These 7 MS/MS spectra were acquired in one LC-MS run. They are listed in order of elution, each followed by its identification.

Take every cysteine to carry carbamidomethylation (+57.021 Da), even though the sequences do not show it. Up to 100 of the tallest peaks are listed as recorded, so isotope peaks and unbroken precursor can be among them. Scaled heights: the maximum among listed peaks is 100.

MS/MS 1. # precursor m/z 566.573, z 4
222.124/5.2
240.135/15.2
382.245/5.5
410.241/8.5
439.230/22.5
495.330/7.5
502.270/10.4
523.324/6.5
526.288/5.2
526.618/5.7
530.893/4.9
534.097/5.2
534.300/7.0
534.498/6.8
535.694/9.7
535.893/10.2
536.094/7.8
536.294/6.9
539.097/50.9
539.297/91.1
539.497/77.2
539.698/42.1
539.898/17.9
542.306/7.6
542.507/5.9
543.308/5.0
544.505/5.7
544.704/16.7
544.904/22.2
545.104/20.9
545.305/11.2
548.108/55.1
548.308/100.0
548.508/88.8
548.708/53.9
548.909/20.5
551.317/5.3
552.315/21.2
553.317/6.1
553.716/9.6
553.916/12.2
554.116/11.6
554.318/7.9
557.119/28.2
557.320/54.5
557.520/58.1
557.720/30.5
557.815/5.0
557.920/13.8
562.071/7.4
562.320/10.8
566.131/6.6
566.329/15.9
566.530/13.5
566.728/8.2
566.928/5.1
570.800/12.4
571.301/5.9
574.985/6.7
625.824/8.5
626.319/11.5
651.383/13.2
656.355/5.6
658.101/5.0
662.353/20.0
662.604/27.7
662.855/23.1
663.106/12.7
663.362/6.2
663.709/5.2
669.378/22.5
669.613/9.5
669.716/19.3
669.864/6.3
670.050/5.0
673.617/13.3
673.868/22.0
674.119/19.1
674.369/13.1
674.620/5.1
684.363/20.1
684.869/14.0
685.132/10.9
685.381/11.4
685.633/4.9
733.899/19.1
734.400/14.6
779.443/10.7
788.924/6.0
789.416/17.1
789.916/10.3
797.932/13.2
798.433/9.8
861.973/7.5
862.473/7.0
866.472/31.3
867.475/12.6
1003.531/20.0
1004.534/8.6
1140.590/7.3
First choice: EKGLIKQVVQHHSQVIYTR (0.99)
Annotation: y7 866.472 | y3 439.230 | y17^3 669.378 | y4 552.315 | y11^2 684.363 | y8 1003.531 | y17^3 isotope 669.716 | y12^2 733.899 | y13-NH3^2 789.416 | b2-H2O 240.135 | y12^2 isotope 734.400 | y11^2 isotope 684.869 | y5 651.383 | y13^2 797.932 | y7 isotope 867.475 | y9^2 570.800 | y10-NH3^2 626.319 | precursor-NH3^4 562.320 | y6 779.443 | y8^2 502.270 | y13-NH3^2 isotope 789.916 | y13^2 isotope 798.433 | y8 isotope 1004.534 | b4-H2O 410.241 | y10-H2O^2 625.824 | y14^2 861.973 | precursor-H2O^4 562.071 | y9 1140.590 | y4-H2O 534.300 | y14^2 isotope 862.473 | y14^3 574.985 | b5-H2O 523.324 | y4 isotope 553.317 | y13-H2O^2 788.924 | y9^2 isotope 571.301 | y17^3 2nd isotope 670.050

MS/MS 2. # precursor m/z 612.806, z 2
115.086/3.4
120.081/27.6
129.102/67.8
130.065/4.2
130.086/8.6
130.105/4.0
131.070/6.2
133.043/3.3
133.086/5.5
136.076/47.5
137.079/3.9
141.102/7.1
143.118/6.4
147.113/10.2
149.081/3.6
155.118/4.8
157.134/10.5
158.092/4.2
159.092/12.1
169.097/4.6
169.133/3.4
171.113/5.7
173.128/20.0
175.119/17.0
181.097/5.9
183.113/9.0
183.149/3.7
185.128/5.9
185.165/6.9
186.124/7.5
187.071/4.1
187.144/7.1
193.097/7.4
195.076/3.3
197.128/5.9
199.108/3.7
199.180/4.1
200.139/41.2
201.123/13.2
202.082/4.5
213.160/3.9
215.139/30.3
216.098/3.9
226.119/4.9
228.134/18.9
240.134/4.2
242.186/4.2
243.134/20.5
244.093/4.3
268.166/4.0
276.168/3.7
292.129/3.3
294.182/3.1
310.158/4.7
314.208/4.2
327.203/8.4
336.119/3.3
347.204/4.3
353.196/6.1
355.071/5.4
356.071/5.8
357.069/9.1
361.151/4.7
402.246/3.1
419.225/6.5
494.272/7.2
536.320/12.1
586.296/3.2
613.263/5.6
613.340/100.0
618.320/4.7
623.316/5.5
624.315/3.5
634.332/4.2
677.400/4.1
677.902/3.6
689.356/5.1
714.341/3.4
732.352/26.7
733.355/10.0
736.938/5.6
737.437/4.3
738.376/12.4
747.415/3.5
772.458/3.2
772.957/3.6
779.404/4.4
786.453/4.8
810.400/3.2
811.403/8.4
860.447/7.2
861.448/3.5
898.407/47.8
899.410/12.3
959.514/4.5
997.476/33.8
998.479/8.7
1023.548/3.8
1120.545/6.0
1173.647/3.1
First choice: NLVCSDLFTR (0.99)
Annotation: y7 898.407 | a2 200.139 | y8 997.476 | imm F 120.081 | b2 228.134 | y1 175.119 | y6 738.376 | y7 isotope 899.410 | y4 536.320 | y8 isotope 998.479 | b3 327.203 | y1-NH3 158.092 | y2 276.168 | imm C(cam) 133.043

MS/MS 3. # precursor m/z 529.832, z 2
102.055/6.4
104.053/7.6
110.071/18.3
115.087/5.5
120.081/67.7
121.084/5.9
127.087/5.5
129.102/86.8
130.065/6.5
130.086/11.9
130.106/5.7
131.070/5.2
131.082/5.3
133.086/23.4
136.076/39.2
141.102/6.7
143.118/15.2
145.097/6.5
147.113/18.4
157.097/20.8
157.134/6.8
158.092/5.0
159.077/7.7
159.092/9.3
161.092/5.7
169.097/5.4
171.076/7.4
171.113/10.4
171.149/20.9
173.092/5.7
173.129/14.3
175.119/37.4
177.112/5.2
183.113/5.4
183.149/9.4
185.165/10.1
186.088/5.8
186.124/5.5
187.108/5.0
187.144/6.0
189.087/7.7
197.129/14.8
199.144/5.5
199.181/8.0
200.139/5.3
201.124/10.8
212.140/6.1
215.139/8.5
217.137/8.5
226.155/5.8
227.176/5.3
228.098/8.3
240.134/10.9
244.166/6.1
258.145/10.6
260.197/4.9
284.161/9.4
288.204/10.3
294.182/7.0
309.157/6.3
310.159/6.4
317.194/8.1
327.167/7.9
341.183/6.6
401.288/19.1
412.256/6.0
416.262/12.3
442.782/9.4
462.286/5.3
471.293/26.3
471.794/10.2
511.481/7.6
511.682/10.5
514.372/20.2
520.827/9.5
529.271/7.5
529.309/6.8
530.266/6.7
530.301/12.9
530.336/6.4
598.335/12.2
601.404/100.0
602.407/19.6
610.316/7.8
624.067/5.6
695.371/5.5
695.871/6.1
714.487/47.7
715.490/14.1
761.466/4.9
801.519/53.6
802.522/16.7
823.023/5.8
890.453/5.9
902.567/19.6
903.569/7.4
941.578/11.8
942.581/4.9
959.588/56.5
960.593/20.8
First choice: VGTSLSILIR (0.99)
Annotation: y5 601.404 | a2 129.102 | y9 959.588 | y7 801.519 | y6 714.487 | y1 175.119 | y9-H2O^2 471.293 | b2 157.097 | y9 isotope 960.593 | y4 514.372 | y5 isotope 602.407 | y8 902.567 | y3 401.288 | y7 isotope 802.522 | internal SL-CO 173.129 | y6 isotope 715.490 | y9-H2O 941.578 | b3-H2O 240.134 | internal SL 201.124 | b3 258.145 | y2 288.204 | y9-H2O^2 isotope 471.794 | precursor-H2O^2 520.827 | y8-H2O^2 442.782 | internal IL-CO 199.181 | b4-H2O 327.167 | internal GT 159.077 | internal TS 189.087 | y8 isotope 903.569 | internal TS-H2O 171.076 | a2 isotope 130.106 | internal TS-CO 161.092 | internal SL-H2O 183.113 | internal IL 227.176 | internal GT-CO 131.082 | y1-NH3 158.092 | y9-H2O isotope 942.581

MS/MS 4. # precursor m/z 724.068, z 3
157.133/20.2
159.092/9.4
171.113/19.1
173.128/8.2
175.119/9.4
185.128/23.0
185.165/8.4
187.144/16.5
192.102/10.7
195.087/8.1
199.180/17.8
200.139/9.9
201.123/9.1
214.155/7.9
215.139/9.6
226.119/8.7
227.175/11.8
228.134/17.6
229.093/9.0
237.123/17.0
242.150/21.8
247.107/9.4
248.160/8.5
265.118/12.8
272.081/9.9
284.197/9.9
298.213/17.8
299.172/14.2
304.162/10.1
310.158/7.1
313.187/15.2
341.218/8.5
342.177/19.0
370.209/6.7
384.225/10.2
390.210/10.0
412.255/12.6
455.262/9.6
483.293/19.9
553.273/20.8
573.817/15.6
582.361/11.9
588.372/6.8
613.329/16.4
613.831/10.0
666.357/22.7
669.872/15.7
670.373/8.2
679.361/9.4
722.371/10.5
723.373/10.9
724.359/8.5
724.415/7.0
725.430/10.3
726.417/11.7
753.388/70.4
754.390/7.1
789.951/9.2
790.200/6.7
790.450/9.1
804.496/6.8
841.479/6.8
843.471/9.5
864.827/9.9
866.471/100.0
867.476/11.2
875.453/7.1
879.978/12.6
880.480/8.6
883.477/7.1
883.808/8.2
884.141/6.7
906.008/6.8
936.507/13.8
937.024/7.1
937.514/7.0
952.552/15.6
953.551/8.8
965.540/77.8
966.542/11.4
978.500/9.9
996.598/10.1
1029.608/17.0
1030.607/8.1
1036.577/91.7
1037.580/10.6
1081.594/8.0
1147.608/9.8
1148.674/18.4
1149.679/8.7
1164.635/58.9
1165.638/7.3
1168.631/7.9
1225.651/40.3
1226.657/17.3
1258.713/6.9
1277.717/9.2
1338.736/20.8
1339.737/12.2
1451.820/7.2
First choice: YTINNLLLGSEGGIHLNITK (0.90)
Annotation: y12 1225.651 | y13 1338.736 | y12 isotope 1226.657 | a2 237.123 | y12^2 613.329 | y13^2 669.872 | y9 952.552 | b2 265.118 | y13 isotope 1339.737 | y14^2 726.417 | y12^2 isotope 613.831 | b2-H2O 247.107 | y9 isotope 953.551 | y2 248.160 | y13^2 isotope 670.373 | y10 1081.594 | y11 1168.631 | y14 1451.820 | y5 588.372

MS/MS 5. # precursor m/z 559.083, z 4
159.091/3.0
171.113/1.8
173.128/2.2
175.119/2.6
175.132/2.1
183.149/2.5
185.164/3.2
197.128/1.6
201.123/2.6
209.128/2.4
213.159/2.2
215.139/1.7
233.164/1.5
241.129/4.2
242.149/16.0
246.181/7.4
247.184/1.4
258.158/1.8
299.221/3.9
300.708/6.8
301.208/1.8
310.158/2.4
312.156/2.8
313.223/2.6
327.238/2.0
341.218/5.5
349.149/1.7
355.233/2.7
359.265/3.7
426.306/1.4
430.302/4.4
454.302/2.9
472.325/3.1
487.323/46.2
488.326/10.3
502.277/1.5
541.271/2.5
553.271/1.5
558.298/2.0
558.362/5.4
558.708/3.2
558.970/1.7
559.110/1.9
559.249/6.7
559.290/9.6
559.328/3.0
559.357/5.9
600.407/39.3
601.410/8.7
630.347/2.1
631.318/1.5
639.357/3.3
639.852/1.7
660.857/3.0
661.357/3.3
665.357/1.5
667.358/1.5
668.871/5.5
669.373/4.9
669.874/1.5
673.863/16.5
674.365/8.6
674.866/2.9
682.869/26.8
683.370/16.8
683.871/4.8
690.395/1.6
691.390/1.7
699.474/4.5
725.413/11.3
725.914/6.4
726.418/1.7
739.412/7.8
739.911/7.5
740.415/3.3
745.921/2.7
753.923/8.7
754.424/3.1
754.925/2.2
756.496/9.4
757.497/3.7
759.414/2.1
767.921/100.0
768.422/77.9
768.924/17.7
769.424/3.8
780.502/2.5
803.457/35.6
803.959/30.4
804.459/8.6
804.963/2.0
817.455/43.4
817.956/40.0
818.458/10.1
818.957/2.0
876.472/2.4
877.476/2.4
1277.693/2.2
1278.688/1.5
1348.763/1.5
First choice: TRPFEYLRLTSLGVIGALVK (0.99)
Annotation: b13^2 767.921 | b13^2 isotope 768.422 | y5 487.323 | b14^2 817.455 | b14^2 isotope 817.956 | y6 600.407 | b11^2 682.869 | b13^2 2nd isotope 768.924 | b11^2 isotope 683.370 | b11-H2O^2 673.863 | internal IGA 242.149 | y5 isotope 488.326 | b14^2 2nd isotope 818.458 | y8 756.496 | y6 isotope 601.410 | b11-H2O^2 isotope 674.365 | b12^2 739.412 | b12^2 isotope 739.911 | y2 246.181 | y6^2 300.708 | internal VIGA 341.218 | b11^2 2nd isotope 683.871 | y7 699.474 | y4 430.302 | b2-NH3 241.129 | b13^2 3rd isotope 769.424 | y8 isotope 757.497 | y3 359.265 | b12^2 2nd isotope 740.415 | b10^2 639.357 | internal VI-CO 185.164 | b11-H2O^2 2nd isotope 674.866 | internal IGAL 355.233 | internal SL 201.123 | internal SL-CO 173.128 | b10 1277.693 | internal VI 213.159 | b10-H2O^2 630.347 | b13-NH3^2 759.414 | b14^2 3rd isotope 818.957 | internal LG 171.113 | y6^2 isotope 301.208 | b2 258.158 | internal LT 215.139 | internal LT-H2O 197.128 | b4 502.277 | b10 isotope 1278.688 | b5 631.318 | y2 isotope 247.184

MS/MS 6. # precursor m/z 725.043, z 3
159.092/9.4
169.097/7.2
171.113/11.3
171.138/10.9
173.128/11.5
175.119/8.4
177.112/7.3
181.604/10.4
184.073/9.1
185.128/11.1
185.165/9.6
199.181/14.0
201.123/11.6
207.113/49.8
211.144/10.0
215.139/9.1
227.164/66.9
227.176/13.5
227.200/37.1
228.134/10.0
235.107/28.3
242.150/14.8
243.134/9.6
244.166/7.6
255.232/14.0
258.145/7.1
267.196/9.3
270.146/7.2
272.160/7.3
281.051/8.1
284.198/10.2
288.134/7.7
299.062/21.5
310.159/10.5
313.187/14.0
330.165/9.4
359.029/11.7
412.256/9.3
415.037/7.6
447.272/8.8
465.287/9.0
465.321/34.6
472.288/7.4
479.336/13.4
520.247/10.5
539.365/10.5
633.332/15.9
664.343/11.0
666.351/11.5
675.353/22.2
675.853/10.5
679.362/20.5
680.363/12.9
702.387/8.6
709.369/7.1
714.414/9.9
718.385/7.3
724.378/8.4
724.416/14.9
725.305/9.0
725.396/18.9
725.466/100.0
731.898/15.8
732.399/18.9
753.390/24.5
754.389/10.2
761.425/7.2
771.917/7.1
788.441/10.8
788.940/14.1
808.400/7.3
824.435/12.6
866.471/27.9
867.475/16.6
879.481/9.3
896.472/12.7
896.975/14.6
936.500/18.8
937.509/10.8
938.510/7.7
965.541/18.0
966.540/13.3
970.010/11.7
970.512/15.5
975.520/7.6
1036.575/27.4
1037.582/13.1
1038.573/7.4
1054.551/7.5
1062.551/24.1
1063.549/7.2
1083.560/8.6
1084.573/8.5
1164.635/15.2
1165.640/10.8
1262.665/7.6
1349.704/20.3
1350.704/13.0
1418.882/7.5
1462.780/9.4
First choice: SFFSEIISSISDVKLSNSGR (0.99)
Annotation: a2 207.113 | b2 235.107 | y10 1062.551 | y13^2 675.353 | y13 1349.704 | y14^2 isotope 732.399 | y6 633.332 | y14^2 731.898 | y18^2 isotope 970.512 | y17^2 isotope 896.975 | y15^2 isotope 788.940 | y13 isotope 1350.704 | y17^2 896.472 | y18^2 970.010 | y13-H2O^2 666.351 | y15^2 788.441 | y13^2 isotope 675.853 | y5 520.247 | y14 1462.780 | internal SEI 330.165 | y1 175.119 | y12 1262.665 | y9 975.520 | y7 761.425 | y10 isotope 1063.549

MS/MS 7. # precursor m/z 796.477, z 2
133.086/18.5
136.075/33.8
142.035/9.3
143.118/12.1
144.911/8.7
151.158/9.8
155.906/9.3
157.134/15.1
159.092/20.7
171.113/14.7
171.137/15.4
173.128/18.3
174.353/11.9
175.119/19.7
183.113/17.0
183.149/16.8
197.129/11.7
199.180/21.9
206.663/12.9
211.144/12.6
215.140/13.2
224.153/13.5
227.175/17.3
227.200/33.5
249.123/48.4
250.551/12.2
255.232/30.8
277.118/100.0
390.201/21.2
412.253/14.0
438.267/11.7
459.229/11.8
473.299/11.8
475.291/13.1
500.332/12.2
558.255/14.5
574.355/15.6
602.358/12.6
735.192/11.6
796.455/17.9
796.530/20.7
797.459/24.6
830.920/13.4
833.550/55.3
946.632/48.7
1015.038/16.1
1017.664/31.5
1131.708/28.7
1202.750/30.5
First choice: FELANAIILTFLVK (0.90)
Annotation: b2 277.118 | y7 833.550 | y8 946.632 | a2 249.123 | y9 1017.664 | y11 1202.750 | y10 1131.708 | internal II-CO 199.180 | b3 390.201 | internal II 227.175 | b5-NH3 558.255 | internal NAII 412.253 | internal LT 215.140 | internal ILTF 475.291 | y9-H2O^2 500.332 | internal LT-H2O 197.129

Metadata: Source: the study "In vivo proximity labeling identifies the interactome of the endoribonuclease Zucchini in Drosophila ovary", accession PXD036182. Taxon: Drosophila melanogaster. The protease here was trypsin. MS instrument: Orbitrap Eclipse | fragmentation: HCD.